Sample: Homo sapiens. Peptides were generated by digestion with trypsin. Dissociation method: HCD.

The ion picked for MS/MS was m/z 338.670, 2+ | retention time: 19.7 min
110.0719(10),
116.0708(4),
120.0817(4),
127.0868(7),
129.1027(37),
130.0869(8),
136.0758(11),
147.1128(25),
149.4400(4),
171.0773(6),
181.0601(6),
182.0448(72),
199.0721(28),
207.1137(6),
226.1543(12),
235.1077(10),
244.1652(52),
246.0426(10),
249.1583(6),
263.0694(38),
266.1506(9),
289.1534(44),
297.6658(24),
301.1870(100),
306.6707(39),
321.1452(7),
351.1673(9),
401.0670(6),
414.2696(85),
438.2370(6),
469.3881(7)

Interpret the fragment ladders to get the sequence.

Given a precursor m/z of 338.670 and a charge of 2+, the neutral mass equals 675.325 Da.

Series: y; read from: C-terminus; start: water plus a proton (19.018):
y1 147.1128: +128.0950 = K
y2 244.1652: +97.0524 = P
y3 301.1870: +57.0218 = G
y4 414.2696: +113.0826 = L/I
Spacing between the final y ion and MH+: 262.06 = a gap that fits D + M(+15.99), or M + M (order open)

These steps get as far as {262.06}LGPK, leaving the gaps open. Read L as L or I.

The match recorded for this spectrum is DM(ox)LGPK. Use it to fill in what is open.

DM(ox) weighs 262.062, for the gap of 262.06.
Calculated mass 675.326 Da; observed 675.325 Da.

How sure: secure, 98%
Fragment ions:
* 129.1027 = y1-H2O
* 130.0869 = y1-NH3
* 147.1128 = y1
* 199.0721 = b2-CH4SO
* 226.1543 = y2-H2O
* 244.1652 = y2
* 263.0694 = b2
* 301.1870 = y3
* 306.6707 = precursor-CH4SO 2+
* 414.2696 = y4